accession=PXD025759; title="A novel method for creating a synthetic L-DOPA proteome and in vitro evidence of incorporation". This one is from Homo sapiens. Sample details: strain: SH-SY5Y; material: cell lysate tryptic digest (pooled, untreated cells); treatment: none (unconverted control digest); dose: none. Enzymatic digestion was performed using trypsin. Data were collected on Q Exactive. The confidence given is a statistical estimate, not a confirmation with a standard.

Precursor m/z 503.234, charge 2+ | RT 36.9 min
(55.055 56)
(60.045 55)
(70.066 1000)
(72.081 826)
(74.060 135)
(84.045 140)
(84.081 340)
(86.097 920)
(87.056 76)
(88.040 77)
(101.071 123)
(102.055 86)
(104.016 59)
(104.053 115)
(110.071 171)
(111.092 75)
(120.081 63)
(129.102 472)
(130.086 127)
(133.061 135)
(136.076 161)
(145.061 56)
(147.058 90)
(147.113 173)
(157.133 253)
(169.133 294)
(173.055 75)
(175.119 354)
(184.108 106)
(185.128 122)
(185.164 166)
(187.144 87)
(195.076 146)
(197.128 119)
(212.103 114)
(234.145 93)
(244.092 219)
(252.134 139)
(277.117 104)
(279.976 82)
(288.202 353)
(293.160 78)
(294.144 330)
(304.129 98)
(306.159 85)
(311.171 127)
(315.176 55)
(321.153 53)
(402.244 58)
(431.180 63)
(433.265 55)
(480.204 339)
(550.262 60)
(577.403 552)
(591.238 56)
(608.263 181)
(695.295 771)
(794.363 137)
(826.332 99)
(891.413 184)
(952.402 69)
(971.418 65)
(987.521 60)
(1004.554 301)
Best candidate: NPVSQC[Propionamide]MR
Posterior probability: 0.99
Not ruled out: none in contention
PTMs: propionamide on C6 | Elemental formula: C39H68N14O13S2 | Intensity explained: 47% | Backbone bonds with an ion: 7 of 7 | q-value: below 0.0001 | Taxon: Homo sapiens | Precursor neutral mass: 1004.453 Da
Ion assignments:
60.05 → imm S
70.07 → imm P
72.08 → imm V
84.05 → imm Q-NH3
87.06 → a(1)+
101.07 → imm Q
104.05 → imm M
169.13 → int PV-CO
175.12 → y(1)+
184.11 → a(2)+
195.08 → b(2)-NH3+
197.13 → int PV
212.10 → b(2)+
293.16 → b(3)-H2O+
294.14 → b(3)-NH3+
306.16 → y(2)+
311.17 → b(3)+
480.20 → y(3)+
591.24 → y(4)-NH3+
608.26 → y(4)+
695.30 → y(5)+
794.36 → y(6)+
891.41 → y(7)+